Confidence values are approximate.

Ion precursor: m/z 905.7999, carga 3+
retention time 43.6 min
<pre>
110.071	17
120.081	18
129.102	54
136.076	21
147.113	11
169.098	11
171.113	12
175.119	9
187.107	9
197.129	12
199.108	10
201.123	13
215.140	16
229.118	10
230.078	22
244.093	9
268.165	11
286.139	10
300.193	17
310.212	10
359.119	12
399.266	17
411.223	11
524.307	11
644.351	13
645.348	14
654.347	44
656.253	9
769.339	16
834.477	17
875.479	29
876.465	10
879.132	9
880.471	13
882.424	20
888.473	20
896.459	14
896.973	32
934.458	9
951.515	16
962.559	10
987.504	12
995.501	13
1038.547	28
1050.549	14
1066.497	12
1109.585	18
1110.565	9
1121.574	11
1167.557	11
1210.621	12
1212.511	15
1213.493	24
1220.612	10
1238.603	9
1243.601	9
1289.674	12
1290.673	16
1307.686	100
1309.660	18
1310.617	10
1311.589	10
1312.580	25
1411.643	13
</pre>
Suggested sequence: DNEPAEILIDGAAVPTAYGTTIENLK (confident, 99%)
Mods: none | Calculated monoisotopic mass: 2714.3651 Da | Error: +4.7 ppm | Explained intensity: 50% | Cleavages seen: 14 of 25 | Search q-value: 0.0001 | Protein's organism: Methanococcus maripaludis | Order taken from the database: D1-N2, P4-E6, D10-G11, A13-V14, G19-L25
Assigned peaks:
| m/z | ion |
|---|---|
| 147.113 | y1 |
| 875.479 | y8 |
| 1038.547 | y9 |
| 1109.585 | y10 |
| 1210.621 | y11 |
| 1307.686 | y12 |
| 654.347 | y12 2+ |
| 230.078 | b2 |
| 359.119 | b3 |
| 656.253 | b6 |
| 769.339 | b7 |
| 882.424 | b8 |
| 995.501 | b9 |
| 1167.557 | b11 |
| 1238.603 | b12 |
| 129.102 | y1-H2O |
| 1289.674 | y12-H2O |
| 1290.673 | y12-NH3 |
| 645.348 | y12-H2O 2+ |
| 244.093 | internal-DGA |
| 268.165 | internal-AVP |
| 286.139 | internal-IDG |
| 411.223 | internal-PAEI |
| 524.307 | internal-PAEIL |
| 136.076 | imm(Y) |

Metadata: Species listed for the study: Nitratidesulfovibrio vulgaris str. Hildenborough and Methanococcus maripaludis S2. The proteins were cleaved with trypsin. Setup: Orbitrap Exploris 480, HCD.